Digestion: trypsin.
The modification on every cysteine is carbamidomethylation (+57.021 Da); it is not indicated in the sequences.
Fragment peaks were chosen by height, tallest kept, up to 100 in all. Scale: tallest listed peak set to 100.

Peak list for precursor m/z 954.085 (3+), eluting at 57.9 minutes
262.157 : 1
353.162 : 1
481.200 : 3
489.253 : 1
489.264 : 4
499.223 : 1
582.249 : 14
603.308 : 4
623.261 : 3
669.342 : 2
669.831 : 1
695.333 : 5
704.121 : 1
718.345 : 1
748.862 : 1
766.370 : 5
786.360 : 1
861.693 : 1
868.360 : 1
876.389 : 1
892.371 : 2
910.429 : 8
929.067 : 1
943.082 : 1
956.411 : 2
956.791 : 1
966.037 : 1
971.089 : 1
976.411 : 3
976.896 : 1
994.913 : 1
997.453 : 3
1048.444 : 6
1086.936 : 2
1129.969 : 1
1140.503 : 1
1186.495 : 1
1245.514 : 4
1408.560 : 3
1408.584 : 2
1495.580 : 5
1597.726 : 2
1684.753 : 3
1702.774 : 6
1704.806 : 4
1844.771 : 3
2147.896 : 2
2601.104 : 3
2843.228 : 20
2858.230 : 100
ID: FLLDNPYTHTYSYSCSGSAITCSSK isolated at M+1
Probability: 35%
Precursor neutral mass: 2859.233 Da (M+1 peak)
Assignments: 481.200 [y4+]; 489.264 [b4+]; 499.223 [internal PYTH]; 582.249 [y5+]; 603.308 [b5+]; 695.333 [y6+]; 766.370 [y7+]; 910.429 [y9+]; 994.913 [b17-H2O++]; 997.453 [y10+]; 1597.726 [b13-H2O+]; 1684.753 [b14-H2O+]; 1702.774 [b14+]; 1844.771 [b15-H2O+]; 2147.896 [b19-NH3+]